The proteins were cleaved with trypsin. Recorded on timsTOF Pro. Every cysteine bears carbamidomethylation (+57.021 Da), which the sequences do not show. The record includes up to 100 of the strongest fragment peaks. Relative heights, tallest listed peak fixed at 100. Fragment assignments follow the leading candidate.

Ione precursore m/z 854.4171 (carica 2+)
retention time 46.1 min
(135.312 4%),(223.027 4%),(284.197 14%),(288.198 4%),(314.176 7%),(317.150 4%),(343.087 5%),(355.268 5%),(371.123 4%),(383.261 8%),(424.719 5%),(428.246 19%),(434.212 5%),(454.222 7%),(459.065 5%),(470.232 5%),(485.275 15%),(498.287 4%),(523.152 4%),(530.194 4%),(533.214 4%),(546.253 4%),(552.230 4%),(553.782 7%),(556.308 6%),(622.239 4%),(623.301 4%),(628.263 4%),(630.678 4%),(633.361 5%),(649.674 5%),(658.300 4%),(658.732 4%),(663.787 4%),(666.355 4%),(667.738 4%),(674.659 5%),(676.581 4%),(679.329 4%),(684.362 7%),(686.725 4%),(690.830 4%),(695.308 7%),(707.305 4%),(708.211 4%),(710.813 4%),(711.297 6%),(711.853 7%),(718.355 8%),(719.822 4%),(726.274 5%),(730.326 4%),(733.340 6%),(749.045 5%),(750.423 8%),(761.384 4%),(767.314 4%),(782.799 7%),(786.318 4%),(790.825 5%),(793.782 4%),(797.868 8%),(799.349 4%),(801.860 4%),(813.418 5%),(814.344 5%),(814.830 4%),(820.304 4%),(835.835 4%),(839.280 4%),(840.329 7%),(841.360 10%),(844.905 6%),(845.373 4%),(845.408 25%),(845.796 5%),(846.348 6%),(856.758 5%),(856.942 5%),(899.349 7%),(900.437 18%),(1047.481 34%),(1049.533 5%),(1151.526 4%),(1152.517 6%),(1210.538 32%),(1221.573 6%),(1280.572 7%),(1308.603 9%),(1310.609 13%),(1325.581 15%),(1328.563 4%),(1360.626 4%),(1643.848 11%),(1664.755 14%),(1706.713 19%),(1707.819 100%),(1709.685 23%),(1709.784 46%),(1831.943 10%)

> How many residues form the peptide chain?
The peptide has 16 residues.

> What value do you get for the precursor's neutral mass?
It comes to 1706.820 Da, via (m/z − 1.00728) × 2.

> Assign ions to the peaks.
428.246 y4 | 485.275 y5 | 556.308 y6 | 684.362 y7 | 813.418 y8 | 900.437 y9 | 1047.481 y10 | 1210.538 y11 | 1325.581 y12 | 797.868 y15^2+ | 284.197 b3 | 383.261 b4 | 498.287 b5 | 1152.517 b10 | 1280.572 b12 | 314.176 y3-NH3 | 666.355 y7-H2O | 1360.626 b13-NH3 | 355.268 a4 | 845.408 parent-H2O^2+ | 1707.819 parent

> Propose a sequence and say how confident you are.
IGIVDYM[Oxidation]SEQAGPPSK - very strong